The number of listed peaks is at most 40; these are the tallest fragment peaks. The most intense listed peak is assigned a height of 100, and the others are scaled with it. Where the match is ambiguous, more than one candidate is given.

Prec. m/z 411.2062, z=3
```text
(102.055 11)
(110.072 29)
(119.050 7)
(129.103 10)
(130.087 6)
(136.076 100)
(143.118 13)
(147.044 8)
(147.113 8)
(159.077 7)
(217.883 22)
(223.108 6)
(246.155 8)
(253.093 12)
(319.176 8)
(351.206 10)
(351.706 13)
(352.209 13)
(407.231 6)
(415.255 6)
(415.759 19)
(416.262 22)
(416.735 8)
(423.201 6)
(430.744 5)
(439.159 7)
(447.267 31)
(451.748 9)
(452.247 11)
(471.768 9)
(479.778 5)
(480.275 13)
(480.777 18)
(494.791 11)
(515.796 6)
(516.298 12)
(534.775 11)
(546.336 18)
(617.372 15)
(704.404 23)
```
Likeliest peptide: YGGSYSAVSGRK
Match confidence: 99%
Monoisotopic mass: 1230.5993 Da
Mass error: -2.1 ppm
Matched intensity: 40%
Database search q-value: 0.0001
From protein: Calcium-activated potassium channel subunit alpha-1 (Kcnma1, Q08460)
Protein's organism: Mus musculus
Observed mass: 1230.597 Da
Order not fixed by the main ion series: G2-Y5, S9-R11
What each peak is: immonium Y (136.08), y4 (447.27), y7 (704.40), y5 (546.34), y6 (617.37), y11++ (534.78), y1-H2O (129.10), y1 (147.11), y1-NH3 (130.09)

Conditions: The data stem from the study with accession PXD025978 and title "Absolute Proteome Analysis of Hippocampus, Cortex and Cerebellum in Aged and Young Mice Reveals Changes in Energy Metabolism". Taxonomy: Mus musculus. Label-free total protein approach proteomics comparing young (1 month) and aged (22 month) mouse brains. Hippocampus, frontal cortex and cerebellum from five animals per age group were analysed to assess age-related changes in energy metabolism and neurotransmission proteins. The sample: strain: C57BL/10J; extract: SDS lysate, MED FASP LysC and trypsin digest. The peptides result from digestion with trypsin. Instrument: Q Exactive HF (fragmentation by HCD).